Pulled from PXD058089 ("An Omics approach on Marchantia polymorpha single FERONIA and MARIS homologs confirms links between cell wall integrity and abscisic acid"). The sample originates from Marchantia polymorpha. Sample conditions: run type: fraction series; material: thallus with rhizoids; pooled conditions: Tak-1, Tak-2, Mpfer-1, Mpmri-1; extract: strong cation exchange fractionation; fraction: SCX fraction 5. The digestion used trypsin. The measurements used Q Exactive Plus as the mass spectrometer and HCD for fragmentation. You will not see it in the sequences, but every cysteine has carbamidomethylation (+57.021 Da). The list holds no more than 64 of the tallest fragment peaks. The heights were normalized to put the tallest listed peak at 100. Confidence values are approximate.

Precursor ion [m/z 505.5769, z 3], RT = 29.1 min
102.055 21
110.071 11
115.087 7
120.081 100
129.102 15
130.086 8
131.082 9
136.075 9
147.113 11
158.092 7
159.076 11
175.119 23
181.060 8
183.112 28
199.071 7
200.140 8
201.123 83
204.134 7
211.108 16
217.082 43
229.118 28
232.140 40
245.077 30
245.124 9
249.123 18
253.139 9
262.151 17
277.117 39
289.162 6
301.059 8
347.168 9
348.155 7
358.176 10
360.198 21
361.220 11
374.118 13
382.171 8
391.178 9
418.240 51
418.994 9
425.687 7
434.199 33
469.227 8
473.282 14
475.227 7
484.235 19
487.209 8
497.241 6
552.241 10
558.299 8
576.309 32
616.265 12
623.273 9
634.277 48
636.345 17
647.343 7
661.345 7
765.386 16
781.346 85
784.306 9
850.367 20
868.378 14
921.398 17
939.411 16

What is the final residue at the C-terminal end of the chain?
Arginine, i.e. R.

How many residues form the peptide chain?
16 amino acid residues.

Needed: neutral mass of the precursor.
1513.709 Da, i.e. (m/z − 1.00728) × 3.

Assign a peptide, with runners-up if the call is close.
- DEGIHATGSAASGVSR, 99%

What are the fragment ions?
102.055 imm E
110.071 imm H
158.092 y1-NH3
175.119 y1
217.082 a2
245.077 b2
245.124 y2-NH3
253.139 y5 2+
262.151 y2
361.220 y3
382.171 b8-H2O 2+
391.178 b8 2+
418.240 y4
425.687 b9-H2O 2+
552.241 b5
558.299 y6-H2O
576.309 y6
623.273 b6
647.343 y7
781.346 b8
850.367 b9-H2O
868.378 b9
921.398 b10-H2O
939.411 b10

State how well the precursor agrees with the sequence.
Calc. m/z 505.5780, error -2.1 ppm.

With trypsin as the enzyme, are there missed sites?
No site was missed.

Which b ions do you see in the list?
b2, b5, b6, b8, b9 and b10.